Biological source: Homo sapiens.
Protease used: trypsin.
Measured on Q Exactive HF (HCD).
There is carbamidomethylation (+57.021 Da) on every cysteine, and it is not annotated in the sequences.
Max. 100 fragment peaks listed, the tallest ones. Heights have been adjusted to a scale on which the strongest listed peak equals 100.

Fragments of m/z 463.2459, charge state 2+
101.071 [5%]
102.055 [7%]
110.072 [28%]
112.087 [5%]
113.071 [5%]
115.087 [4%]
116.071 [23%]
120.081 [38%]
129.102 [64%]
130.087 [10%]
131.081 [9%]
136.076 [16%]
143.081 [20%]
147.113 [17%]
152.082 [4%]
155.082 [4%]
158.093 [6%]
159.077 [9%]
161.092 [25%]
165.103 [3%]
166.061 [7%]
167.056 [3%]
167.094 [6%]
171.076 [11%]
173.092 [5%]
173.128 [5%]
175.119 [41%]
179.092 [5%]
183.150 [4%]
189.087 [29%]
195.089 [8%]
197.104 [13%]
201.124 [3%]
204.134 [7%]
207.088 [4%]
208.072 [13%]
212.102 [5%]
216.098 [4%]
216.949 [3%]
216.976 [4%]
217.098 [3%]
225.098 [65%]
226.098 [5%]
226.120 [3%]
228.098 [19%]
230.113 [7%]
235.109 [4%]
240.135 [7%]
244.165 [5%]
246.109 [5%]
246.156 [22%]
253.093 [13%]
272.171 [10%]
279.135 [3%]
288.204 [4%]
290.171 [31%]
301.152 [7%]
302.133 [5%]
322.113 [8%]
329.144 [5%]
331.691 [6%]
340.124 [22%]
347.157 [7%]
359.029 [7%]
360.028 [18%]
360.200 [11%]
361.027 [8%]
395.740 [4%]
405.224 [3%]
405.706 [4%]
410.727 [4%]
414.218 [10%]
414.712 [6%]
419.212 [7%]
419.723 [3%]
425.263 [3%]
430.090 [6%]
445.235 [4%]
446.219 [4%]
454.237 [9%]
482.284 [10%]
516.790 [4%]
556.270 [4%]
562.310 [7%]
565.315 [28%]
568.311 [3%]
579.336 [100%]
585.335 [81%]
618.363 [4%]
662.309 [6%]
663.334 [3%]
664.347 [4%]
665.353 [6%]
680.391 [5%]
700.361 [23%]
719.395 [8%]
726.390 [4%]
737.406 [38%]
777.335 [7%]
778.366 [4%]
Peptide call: STGTPGHLR
ID confidence: 99%
Also possible: -
Modified residues: none | Monoisotopic mass: 924.4777 Da | Precursor mass error: -0.5 ppm | Intensity explained: 35% | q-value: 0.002 | From protein: Oxidation resistance protein 1 (OXR1, Q8N573) | Neutral mass: 924.477 Da | Order taken from the database: S1-T2
Fragment annotation: y1 +R at 175.119; y2 +L at 288.204; y3 +H at 425.263; y4 +G at 482.284; y5 +P at 579.336; y5^2 at 290.171; y6 +T at 680.391; y7 +G at 737.406; b2 +ST at 189.087; b3 +G at 246.109; b4 +T at 347.157; y1-NH3 at 158.093; y5-NH3 at 562.310; y6-H2O^2 at 331.691; y7-H2O at 719.395; y7-H2O^2 at 360.200; y8-H2O^2 at 410.727; b2-H2O at 171.076; b3-H2O at 228.098; b4-H2O at 329.144; a2 at 161.092; parent-H2O^2 at 454.237; PGHL internal at 405.224; Imm-H at 110.072; Imm-R-NH3 at 112.087